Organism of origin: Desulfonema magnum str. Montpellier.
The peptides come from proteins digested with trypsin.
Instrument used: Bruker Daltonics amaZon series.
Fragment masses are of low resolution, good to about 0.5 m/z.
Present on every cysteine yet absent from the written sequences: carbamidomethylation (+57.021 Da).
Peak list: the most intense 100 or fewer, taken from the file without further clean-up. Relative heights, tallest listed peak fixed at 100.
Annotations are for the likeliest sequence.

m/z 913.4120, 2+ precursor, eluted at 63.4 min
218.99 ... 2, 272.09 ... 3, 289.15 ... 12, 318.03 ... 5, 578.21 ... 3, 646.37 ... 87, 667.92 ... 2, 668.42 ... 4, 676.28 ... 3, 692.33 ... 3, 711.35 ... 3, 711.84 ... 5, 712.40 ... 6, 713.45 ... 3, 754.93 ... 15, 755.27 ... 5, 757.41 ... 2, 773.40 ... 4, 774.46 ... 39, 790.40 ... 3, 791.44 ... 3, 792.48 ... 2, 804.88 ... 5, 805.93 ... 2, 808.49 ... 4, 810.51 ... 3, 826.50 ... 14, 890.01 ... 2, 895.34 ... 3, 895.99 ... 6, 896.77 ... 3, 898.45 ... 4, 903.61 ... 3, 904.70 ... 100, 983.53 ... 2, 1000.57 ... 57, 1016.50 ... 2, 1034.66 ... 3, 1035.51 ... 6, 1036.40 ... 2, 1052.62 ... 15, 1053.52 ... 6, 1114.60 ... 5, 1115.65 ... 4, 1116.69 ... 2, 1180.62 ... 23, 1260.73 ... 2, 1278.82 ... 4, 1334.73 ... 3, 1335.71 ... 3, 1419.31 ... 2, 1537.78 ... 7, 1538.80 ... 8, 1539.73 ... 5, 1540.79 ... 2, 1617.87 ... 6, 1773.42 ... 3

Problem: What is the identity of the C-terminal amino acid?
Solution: Arginine (R).

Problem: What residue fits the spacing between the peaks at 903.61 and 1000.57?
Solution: The spacing comes out at 96.96. That corresponds to proline (P), residue mass 97.05.

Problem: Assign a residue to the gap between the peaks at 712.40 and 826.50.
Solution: Measured gap 114.10 versus residue mass 114.04: a match to asparagine (N).

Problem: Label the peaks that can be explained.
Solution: y2 +NR = 289.15, y5 +PME = 646.37, y6 +K = 774.46, y7 +E = 903.61, y8 +P = 1000.57, y9 +N = 1114.60, y11 +GY = 1334.73, y11(2+) = 667.92, y12(2+) +S = 711.35, y13(2+) +S = 754.93, b7 = 712.40, b8 +N = 826.50, b10 +PE = 1052.62, b11 +K = 1180.62, b14 +PME = 1537.78, y6-NH3 = 757.41, y8-NH3 = 983.53, b8-H2O = 808.49, b10-H2O = 1034.66, b10-NH3 = 1035.51, precursor-H2O(2+) = 904.70, b7 isotope = 713.45, b10-NH3 isotope = 1036.40, b10 isotope = 1053.52, y9 isotope = 1115.65, b14 isotope = 1538.80

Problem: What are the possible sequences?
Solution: AFVSSGYNPEKPMENR [99%]